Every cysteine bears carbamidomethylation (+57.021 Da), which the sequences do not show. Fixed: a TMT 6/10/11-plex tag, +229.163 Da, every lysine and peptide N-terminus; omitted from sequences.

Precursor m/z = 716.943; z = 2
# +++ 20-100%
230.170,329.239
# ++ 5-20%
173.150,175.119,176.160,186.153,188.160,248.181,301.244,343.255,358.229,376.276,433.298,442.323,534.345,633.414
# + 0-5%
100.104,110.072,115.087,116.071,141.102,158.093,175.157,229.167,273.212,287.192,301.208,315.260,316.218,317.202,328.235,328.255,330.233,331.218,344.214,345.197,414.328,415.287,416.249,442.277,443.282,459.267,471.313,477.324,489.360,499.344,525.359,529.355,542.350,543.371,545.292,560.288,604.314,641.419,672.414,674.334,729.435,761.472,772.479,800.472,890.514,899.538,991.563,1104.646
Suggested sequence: VLTEGAVTGK
Est. probability: 0.99
Elemental formula: C58[13C]8H115N13[15N]2O19; Stretches of unproven order: none
Marked peaks:
230.170	intact tag
301.244	a1
329.239	b1
344.214	y5-NH3 2+
376.276	y1
414.328	a2
415.287	y2-H2O
433.298	y2
442.323	b2
525.359	b3-H2O
534.345	y3
543.371	b3
633.414	y4
672.414	b4
729.435	b5
761.472	y6
772.479	a6
800.472	b6
890.514	y7
899.538	b7
991.563	y8
1104.646	y9

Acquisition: The proteins underwent trypsin digestion. Spectra were acquired by HCD fragmentation; the instrument was Q Exactive HF.